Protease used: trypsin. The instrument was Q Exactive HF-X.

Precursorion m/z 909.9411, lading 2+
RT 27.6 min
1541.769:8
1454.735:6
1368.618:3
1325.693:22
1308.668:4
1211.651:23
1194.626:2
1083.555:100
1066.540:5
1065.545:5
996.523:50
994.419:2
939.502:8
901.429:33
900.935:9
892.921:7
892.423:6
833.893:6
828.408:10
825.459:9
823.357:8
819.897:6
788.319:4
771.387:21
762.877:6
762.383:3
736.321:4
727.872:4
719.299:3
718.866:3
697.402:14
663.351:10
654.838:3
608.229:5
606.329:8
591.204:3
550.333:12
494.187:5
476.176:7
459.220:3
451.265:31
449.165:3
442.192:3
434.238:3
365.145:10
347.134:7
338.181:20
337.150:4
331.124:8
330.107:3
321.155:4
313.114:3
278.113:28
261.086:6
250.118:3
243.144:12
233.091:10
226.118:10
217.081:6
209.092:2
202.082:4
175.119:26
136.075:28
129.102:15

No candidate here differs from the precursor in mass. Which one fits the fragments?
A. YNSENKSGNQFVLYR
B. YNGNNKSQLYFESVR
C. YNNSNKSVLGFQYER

Result: A, YNSENKSGNQFVLYR. Number of matched b and y ions: 26 for A, 5 for B and 5 for C.

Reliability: near certain
Assigned peaks: 1083.56 -> y9, 996.52 -> y8, 901.43 -> precursor-NH3^2, 451.27 -> y3, 278.11 -> b2, 136.08 -> imm Y, 175.12 -> y1, 1211.65 -> y10, 1325.69 -> y11, 771.39 -> y13^2, 338.18 -> y2, 697.40 -> y5, 243.14 -> int NK, 550.33 -> y4, 828.41 -> y14^2, 663.35 -> y11^2, 365.15 -> b3, 825.46 -> y6, 900.94 -> precursor-H2O^2, 331.12 -> int NSE, 1541.77 -> y13, 939.50 -> y7, 606.33 -> y10^2, 823.36 -> b7, 476.18 -> b4-H2O, 347.13 -> b3-H2O, 261.09 -> b2-NH3, 762.88 -> y13-NH3^2, 217.08 -> int SE, 819.90 -> y14-NH3^2, 1454.74 -> y12, 1066.54 -> y9-H2O isotope, 608.23 -> b5, 1065.55 -> y9-H2O, 494.19 -> b4, 727.87 -> y12^2, 337.15 -> a3, 1308.67 -> y11-NH3, 202.08 -> int NS, 321.16 -> y2-NH3, 736.32 -> b6, 591.20 -> b5-NH3, 250.12 -> a2, 719.30 -> b6-NH3, 762.38 -> y13-H2O^2, 718.87 -> y12-H2O^2, 434.24 -> y3-NH3, 654.84 -> y11-NH3^2, 313.11 -> int NSE-H2O, 1368.62 -> b12, 459.22 -> int SENK, 1194.63 -> y10-NH3, 994.42 -> b9